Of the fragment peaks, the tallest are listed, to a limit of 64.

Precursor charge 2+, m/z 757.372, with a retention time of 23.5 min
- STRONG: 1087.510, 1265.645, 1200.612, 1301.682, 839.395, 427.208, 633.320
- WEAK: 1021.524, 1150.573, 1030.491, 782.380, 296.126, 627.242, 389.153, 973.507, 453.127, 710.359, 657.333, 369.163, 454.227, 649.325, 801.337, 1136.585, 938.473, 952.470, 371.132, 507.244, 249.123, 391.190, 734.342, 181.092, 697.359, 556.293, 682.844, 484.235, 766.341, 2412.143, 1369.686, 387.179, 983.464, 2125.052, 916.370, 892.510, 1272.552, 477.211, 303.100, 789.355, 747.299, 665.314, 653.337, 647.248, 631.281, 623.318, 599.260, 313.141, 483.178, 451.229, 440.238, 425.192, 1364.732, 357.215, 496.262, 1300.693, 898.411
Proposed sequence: DPTLGGPARAAEEVM - 99%
Mods: none; Matched intensity: 40%; Backbone bonds with an ion: 8 of 14; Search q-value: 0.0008; Species: Homo sapiens
Fragment matches: 249.123 = y2, 296.126 = b3-H2O, 427.208 = b4, 484.235 = b5, 507.244 = y10-NH3²⁺, 631.281 = y6-H2O, 633.320 = b13²⁺, 682.844 = b14²⁺, 973.507 = y9, 1030.491 = y10, 1087.510 = y11, 1136.585 = b12, 1200.612 = y12, 1265.645 = b13, 1301.682 = y13, 1364.732 = b14

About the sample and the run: Origin (species): Homo sapiens. Sample details: run type: fraction series; strain: IHW09031; material: HLA-homozygous B lymphoblastoid cells; medium: RPMI with 15% fetal bovine serum and sodium pyruvate; extract: HLA-DQ-bound peptides (SPVL3 antibody affinity eluate); fraction: RP-HPLC fraction 21. Digestion: none; peptides measured without protease treatment. Measured on TripleTOF 5600.